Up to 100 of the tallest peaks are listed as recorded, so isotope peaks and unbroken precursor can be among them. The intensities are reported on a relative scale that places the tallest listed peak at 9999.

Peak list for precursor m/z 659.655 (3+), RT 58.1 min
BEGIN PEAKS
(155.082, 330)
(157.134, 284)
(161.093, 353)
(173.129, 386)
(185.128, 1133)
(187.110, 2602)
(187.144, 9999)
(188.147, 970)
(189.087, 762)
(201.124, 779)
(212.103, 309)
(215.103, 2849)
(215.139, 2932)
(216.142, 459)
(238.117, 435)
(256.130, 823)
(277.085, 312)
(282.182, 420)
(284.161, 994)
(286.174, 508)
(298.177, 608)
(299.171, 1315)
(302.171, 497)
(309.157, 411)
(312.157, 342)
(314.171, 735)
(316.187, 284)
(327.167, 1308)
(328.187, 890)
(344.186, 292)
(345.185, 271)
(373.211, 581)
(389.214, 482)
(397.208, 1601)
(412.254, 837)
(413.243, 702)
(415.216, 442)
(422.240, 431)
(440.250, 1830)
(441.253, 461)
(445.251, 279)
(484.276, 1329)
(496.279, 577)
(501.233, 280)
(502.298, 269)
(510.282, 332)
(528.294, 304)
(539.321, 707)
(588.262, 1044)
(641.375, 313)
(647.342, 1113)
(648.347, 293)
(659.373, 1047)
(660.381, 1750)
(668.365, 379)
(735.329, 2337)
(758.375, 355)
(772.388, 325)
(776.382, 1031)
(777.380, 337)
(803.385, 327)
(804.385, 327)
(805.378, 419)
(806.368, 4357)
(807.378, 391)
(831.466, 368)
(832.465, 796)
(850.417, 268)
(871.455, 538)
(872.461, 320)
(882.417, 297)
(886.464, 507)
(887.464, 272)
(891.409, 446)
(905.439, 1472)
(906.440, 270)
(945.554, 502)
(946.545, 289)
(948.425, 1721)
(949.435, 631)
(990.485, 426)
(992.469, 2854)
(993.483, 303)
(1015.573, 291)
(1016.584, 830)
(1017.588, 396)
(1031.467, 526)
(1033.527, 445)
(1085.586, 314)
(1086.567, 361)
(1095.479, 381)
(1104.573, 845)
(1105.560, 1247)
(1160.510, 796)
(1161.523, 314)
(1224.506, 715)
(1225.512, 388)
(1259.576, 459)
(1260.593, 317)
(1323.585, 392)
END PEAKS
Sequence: TIPGTALVEM[Oxidation]GDEYAVER[Label:13C(6)15N(4)] (confidence 0.95)
PTMs: oxidation on M10 and a heavy SILAC label on R18
Formula: C78[13C]6H135N17[15N]4O31S
Calculated monoisotopic mass: 1975.9436 Da
Explained intensity: 41%
Cleavages seen: 12 of 17
Protein match: Heterogeneous nuclear ribonucleoprotein L-like (HNRNPLL, Q8WVV9)
Residues the ladder does not order: T1-I2, P3-L7
Annotation:
185.128 y1
187.144 a2
188.147 a2 iso1
215.139 b2
216.142 b2 iso1
238.117 int PGT-H2O
256.130 int PGT
286.174 int TAL
314.171 y2
327.167 int PGTA
413.243 y3
440.250 int PGTAL
441.253 int PGTAL iso1
484.276 y4
539.321 int PGTALV
647.342 y5
648.347 y5 iso1
758.375 y6-H2O
776.382 y6
777.380 y6 iso1
891.409 y7
948.425 y8
949.435 y8 iso1
1031.467 y9-CH4SO
1086.567 b11
1095.479 y9
1160.510 y10-CH4SO
1161.523 y10-CH4SO iso1
1224.506 y10
1225.512 y10 iso1
1259.576 y11-CH4SO
1323.585 y11

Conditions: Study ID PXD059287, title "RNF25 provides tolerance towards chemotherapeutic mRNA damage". This sample is of Homo sapiens origin. Conditions of this sample: strain: HAP1; material: cells; dose: 5 µM; time: 4 hours; extract: diGly (ubiquitin remnant) peptide enrichment. Protein cleavage by trypsin. Acquisition details: instrument Q Exactive Plus, fragmentation HCD.